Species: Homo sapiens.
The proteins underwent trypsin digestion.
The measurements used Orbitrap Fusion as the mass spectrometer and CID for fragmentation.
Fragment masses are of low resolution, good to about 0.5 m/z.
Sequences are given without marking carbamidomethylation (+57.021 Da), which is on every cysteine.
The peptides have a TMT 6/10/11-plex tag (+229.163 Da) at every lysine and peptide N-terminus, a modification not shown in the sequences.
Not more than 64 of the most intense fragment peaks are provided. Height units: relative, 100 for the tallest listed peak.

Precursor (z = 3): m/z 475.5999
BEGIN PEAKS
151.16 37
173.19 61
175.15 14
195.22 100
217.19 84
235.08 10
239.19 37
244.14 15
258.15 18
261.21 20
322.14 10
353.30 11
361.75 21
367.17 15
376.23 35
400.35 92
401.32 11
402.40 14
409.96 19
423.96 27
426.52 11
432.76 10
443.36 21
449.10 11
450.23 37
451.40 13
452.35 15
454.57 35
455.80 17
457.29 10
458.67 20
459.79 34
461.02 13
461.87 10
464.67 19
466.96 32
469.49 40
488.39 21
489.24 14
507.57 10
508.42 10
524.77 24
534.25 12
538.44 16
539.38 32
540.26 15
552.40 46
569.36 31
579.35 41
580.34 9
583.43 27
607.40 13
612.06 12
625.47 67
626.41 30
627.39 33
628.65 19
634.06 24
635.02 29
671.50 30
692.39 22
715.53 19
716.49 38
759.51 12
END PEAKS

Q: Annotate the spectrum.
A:
175.15,y_1 +R
322.14,y_2 +F
450.23,y_3 +Q
579.35,y_4 +E
692.39,y_5 +L
258.15,b_2++ +RE
367.17,b_4++ +AF
423.96,b_5++ +L
488.39,b_6++ +E
552.40,b_7++ +Q
451.40,y_3 iso1
580.34,y_4 iso1

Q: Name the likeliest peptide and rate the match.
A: REAFLEQFR
Chance of being right: 99%

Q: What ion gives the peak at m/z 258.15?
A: The peak at m/z 258.15 is the ion b_2++, which here means the first 2 residues (RE), charge 2+.

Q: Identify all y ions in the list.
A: y1, y2, y3, y4 and y5.

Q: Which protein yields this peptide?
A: Tubulin gamma-1 chain (TUBG1, P23258), residues 401 to 409.